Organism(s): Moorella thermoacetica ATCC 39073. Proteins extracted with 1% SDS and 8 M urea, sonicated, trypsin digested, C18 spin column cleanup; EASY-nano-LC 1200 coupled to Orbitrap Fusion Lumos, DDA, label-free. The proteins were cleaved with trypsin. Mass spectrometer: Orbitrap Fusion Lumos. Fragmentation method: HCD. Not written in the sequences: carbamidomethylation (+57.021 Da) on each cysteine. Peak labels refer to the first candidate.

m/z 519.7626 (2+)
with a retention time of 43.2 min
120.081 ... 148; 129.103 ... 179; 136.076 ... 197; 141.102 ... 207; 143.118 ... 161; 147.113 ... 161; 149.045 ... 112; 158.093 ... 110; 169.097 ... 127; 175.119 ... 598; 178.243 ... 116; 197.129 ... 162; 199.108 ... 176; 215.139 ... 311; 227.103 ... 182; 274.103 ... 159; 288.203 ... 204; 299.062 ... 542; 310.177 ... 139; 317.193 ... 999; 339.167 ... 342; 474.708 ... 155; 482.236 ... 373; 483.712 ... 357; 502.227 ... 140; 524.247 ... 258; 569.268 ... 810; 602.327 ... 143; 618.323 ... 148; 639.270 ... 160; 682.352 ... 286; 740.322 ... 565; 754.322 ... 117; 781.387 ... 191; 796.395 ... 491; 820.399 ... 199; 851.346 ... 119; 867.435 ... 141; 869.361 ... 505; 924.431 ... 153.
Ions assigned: y1+ (175.119) | y4+ (482.236) | y5+ (569.268) | y6+ (682.352) | y7+ (796.395) | y1-NH3+ (158.093) | b3-H2O+ (339.167) | a2+ (215.139) | immonium Y (136.076)
First choice: ELNLSGYSR - near certain, 99%
Modified residues: none
Monoisotopic mass: 1037.5142 Da
Mass error: -3.4 ppm
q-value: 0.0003
Observed mass: 1037.511 Da